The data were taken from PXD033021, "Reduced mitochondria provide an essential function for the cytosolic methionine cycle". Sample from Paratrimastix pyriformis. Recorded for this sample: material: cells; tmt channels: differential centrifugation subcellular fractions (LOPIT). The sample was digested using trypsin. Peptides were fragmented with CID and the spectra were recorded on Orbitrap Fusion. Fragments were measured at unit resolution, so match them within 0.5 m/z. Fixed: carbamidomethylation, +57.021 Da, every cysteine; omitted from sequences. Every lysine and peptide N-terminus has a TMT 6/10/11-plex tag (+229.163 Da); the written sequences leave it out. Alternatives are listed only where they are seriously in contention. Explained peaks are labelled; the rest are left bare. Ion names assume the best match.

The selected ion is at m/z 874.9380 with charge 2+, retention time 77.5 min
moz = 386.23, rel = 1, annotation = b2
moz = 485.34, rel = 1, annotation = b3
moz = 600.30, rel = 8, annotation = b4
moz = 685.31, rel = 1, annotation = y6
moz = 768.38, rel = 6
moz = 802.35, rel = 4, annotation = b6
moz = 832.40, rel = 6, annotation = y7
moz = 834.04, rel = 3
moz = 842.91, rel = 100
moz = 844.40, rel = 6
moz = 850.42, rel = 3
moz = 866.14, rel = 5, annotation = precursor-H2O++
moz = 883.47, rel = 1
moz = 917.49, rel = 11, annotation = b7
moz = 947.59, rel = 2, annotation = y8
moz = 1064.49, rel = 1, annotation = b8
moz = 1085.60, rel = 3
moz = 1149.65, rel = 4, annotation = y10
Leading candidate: GVVDSDDM(+15.99)PLNVSR (confidence 0.90)
Elemental formula: C69[13C]4H122N19[15N]O27S | Theoretical neutral mass: 1747.8614 Da | Mass error: +0.1 ppm | Intensity explained: 27% | Measured neutral mass: 1747.861 Da | Residues the ladder does not order: G1-V2, S5-D6, P9-R14